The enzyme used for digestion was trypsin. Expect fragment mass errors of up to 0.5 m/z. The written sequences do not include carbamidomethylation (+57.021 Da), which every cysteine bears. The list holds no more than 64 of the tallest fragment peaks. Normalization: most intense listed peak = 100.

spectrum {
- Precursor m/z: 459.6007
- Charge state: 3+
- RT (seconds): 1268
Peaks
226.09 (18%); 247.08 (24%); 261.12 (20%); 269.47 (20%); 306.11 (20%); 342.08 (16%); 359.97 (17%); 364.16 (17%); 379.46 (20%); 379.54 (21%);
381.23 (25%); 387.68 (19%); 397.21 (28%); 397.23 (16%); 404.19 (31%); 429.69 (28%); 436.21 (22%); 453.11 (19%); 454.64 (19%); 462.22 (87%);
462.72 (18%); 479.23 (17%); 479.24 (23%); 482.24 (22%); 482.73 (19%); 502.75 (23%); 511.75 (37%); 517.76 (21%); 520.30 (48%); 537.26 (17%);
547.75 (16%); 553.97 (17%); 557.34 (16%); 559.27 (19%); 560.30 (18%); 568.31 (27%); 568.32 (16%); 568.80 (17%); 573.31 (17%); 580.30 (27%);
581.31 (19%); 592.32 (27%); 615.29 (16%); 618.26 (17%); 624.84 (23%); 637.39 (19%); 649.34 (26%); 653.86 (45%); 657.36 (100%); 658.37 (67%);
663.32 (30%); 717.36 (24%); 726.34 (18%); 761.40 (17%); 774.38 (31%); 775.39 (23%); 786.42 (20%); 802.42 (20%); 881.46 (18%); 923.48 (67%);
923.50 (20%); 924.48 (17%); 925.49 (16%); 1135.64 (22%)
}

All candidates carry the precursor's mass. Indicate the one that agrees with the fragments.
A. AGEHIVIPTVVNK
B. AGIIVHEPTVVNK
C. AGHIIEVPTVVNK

B
b and y ions with a match: 7 for A, 14 for B and 9 for C.

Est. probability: 99%
Assigned peaks: y2 261.12, y10^3+ 379.46, b5-18 or y12^3+ 436.21, y8^2+ 462.22, y9^2+ 511.75, b11^2+ or y10-18^2+ 559.27, y10^2+ 568.31, y11^2+ 624.84, y12^2+ 653.86, y6 657.36, y7 786.42, y8 923.48, y10 1135.64